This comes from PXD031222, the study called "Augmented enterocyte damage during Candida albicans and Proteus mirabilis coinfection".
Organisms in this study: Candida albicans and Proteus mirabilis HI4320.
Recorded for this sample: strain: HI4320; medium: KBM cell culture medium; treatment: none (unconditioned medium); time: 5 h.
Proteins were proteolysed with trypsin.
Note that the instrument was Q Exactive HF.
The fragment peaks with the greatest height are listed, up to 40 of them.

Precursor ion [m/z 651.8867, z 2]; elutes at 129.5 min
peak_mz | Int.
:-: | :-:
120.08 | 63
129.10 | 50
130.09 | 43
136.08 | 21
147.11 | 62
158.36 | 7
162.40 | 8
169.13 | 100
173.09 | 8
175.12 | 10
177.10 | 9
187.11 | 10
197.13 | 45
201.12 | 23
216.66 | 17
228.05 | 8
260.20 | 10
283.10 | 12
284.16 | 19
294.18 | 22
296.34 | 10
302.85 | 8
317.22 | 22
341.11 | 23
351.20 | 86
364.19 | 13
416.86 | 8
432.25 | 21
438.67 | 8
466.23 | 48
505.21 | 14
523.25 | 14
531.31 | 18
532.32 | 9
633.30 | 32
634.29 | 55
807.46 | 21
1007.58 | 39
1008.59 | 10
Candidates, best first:
1. VPVSIYLVN[Deamidated]GIK (99%)
Elemental formula: C62H103N13O17
Theoretical neutral mass: 1301.7595 Da
Mass error: -0.5 ppm
Explained intensity: 48%
Bonds covered: 8 of 11
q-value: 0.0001
Taxon: Proteus mirabilis
Observed mass: 1301.759 Da
Identified fragments: 147.11 = y1, 260.20 = y2, 317.22 = y3, 432.25 = y4, 531.31 = y5, 807.46 = y7, 1007.58 = y9, 197.13 = b2, 129.10 = y1-H2O, 130.09 = y1-NH3, 169.13 = a2, 284.16 = PVS internal, 364.19 = SIY internal, 136.08 = Y immonium